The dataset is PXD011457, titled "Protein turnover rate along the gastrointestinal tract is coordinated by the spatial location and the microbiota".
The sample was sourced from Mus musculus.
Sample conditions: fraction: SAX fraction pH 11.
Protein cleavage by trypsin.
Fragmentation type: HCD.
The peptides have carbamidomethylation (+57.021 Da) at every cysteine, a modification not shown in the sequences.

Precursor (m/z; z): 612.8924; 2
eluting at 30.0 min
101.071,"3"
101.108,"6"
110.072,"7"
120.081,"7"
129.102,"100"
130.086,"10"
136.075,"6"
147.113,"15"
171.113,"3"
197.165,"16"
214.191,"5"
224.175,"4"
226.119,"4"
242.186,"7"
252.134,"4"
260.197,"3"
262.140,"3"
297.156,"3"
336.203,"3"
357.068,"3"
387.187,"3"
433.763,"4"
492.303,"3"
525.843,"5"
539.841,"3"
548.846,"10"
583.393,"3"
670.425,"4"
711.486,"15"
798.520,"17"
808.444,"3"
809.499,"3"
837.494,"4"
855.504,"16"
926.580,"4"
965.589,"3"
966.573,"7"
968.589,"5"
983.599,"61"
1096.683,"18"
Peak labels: {"imm. Q": 101.071, "a1": 101.108, "y1-H2O": 129.102, "y1-NH3": 130.086, "y1": 147.113, "internal IG": 171.113, "a2": 214.191, "b2-H2O": 224.175, "b2": 242.186, "y2": 260.197, "b8++": 433.763, "y9++": 492.303, "b10++": 539.841, "y10++": 548.846, "y6": 711.486, "y7": 798.520, "y8": 926.580, "b9": 965.589, "y9-NH3": 966.573, "y9": 983.599, "y10": 1096.683}
Candidate peptides: {"KIGQSPVRVLK": "99%"}
Molecular formula: C55H101N17O14 | Monoisotopic mass: 1223.7714 Da | Intensity explained: 75% | Observed mass: 1223.770 Da | Order not fixed by the main ion series: P6-R8